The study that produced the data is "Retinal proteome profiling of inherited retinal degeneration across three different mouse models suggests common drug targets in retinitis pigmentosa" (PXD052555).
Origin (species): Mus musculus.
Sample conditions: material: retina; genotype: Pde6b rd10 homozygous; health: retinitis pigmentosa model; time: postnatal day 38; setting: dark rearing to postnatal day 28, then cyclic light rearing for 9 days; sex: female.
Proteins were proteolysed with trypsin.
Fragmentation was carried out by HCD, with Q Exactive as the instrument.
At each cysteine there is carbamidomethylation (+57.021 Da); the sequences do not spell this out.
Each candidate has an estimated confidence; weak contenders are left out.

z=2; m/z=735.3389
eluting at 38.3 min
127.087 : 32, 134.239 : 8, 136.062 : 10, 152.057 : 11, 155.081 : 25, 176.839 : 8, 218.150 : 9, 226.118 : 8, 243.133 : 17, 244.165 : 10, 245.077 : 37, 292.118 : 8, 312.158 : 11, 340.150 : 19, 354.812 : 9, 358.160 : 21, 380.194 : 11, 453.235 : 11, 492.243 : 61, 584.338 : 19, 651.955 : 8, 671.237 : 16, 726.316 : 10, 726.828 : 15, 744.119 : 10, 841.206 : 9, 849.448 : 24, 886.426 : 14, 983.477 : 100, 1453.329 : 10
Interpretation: EDLEPPAQDQEAK
Match probability: 90%
Formula: C61H96N16O26
Calculated monoisotopic mass: 1468.6682 Da
Matched intensity: 53%
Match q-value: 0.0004
Source protein: Gamma-synuclein (Sncg, Q9Z0F7)
Position in protein: 98-110
Neutral mass: 1468.663 Da
Residues the ladder does not order: E1-D2, P6-E11, A12-K13
Assigned peaks: 218.15 -> y2, 243.13 -> int. LE, 245.08 -> b2, 340.15 -> b3-18, 358.16 -> b3, 492.24 -> y9^2, 726.83 -> prec-17^2, 886.43 -> y8, 983.48 -> y9